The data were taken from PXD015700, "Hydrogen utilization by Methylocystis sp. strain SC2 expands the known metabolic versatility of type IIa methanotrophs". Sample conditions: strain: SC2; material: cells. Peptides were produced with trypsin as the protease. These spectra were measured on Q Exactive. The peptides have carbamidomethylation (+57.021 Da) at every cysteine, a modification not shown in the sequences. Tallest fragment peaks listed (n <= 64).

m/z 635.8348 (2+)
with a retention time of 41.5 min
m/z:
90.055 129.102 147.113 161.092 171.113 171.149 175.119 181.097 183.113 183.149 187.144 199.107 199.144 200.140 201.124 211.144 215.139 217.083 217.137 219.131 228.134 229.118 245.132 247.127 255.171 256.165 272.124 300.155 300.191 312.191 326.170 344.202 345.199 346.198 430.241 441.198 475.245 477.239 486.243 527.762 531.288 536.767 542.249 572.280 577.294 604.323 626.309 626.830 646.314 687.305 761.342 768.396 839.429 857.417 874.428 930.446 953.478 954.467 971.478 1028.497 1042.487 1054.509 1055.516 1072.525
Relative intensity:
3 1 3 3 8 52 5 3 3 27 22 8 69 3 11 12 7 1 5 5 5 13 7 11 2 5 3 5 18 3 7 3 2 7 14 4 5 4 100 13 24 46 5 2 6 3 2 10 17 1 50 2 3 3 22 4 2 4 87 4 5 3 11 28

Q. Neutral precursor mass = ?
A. 1269.655 Da, i.e. (m/z − 1.00728) × 2.

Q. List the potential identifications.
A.
#1 VVTPIDDTPASR - almost certain, 99%

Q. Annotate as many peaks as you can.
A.
y9++: 486.243
y9: 971.478
b2: 199.144
a2: 171.149
y7: 761.342
y10++: 536.767
y10: 1072.525
internal-PI-CO: 183.149
y5: 531.288
y8: 874.428
b3: 300.191
y6: 646.314
y4: 430.241
internal-ID: 229.118
y10-H2O++: 527.762
internal-PI: 211.144
internal-VT: 201.124
parent-H2O++: 626.830
internal-TP: 199.107
internal-TP-CO: 171.113
internal-PID: 326.170
y11-H2O++: 577.294
internal-PIDDT: 542.249
y1: 175.119
y9-H2O++: 477.239
internal-PIDD: 441.198
internal-VT-H2O: 183.113
internal-TPI: 312.191
y10-H2O: 1054.509
internal-TP-H2O: 181.097
internal-DT: 217.083

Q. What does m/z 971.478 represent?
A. The ion observed at m/z 971.478 is y9. It represents the last 9 residues (PIDDTPASR), charge 1+.